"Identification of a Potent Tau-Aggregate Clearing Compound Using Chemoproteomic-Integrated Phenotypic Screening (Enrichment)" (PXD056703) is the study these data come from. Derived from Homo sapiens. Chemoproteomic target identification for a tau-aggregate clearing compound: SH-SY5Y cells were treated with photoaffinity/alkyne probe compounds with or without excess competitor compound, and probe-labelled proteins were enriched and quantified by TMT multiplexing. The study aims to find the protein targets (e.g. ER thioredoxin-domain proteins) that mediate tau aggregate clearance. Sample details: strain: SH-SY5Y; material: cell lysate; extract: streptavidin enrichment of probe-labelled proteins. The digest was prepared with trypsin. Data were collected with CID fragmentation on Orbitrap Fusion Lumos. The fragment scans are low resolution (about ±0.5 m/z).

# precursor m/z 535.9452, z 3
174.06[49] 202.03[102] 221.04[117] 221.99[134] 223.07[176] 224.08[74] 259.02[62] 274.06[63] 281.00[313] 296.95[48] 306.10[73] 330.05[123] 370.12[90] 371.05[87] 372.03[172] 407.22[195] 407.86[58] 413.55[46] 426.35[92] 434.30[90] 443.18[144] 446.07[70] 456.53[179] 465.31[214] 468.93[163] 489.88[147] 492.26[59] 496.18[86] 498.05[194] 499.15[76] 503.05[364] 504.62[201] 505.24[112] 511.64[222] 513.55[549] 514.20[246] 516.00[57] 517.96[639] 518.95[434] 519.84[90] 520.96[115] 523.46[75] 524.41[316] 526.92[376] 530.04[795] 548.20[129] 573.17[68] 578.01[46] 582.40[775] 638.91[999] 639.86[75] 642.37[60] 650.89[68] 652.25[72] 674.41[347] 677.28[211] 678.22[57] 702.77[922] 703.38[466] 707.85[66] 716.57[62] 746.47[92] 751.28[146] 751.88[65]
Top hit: NSGALEK(+229.16)ENQMR
ID confidence: secure
Not ruled out: none in contention
Modified residues: a TMT 6/10/11-plex tag on K7
Calculated mass: 1604.8143 Da
Precursor mass error: -0.4 ppm
Bond coverage: 11 of 11
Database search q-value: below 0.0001
Protein's organism: Homo sapiens
Peaks accounted for: y2 (306.10), y3 (434.30), y4 (548.20), y5 (677.28), y6++ (517.96), y7++ (582.40), y8++ (638.91), y9++ (674.41), y10++ (702.77), y11++ (746.47), y11+++ (498.05), b2 (202.03), b3 (259.02), b4 (330.05), b5 (443.18), b7++ (465.31), b10++ (650.89), b11++ (716.57), b8-H2O++ (520.96), a2 (174.06), y5 M+1 (678.22)